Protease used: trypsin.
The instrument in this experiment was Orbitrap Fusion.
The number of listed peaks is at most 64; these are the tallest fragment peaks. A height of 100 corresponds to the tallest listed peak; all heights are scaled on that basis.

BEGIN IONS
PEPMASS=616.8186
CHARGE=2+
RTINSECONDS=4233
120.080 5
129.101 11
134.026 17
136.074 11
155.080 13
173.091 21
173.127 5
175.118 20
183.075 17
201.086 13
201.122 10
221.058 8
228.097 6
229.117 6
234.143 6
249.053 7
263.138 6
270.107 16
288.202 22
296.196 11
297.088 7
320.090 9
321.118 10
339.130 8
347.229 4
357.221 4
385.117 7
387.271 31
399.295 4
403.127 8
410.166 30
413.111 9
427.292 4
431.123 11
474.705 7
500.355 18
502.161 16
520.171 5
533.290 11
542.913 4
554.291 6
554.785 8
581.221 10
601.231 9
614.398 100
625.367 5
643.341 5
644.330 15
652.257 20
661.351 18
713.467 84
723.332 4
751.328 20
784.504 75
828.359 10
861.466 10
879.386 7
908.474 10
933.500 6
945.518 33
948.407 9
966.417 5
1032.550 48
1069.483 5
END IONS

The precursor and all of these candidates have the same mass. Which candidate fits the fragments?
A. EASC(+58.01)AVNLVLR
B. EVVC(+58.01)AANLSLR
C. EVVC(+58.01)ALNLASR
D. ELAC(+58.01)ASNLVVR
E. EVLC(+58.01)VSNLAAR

Answer: A
Per candidate, the matched b and y ions number 11 for A, 3 for B, 2 for C, 1 for D and 2 for E.

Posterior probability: 0.99
Fragment ions:
a2: 173.091
y1: 175.118
b2-H2O: 183.075
b2: 201.086
SC(+58.01)-CO internal: 221.058
SC(+58.01) internal: 249.053
b3-H2O: 270.107
y2: 288.202
ASC(+58.01) internal: 320.090
y3: 387.271
b4-H2O: 431.123
y4: 500.355
b5-H2O: 502.161
b5: 520.171
b6-H2O: 601.231
y5: 614.398
y6: 713.467
y7: 784.504
b8-H2O: 828.359
y8: 945.518
y9: 1032.550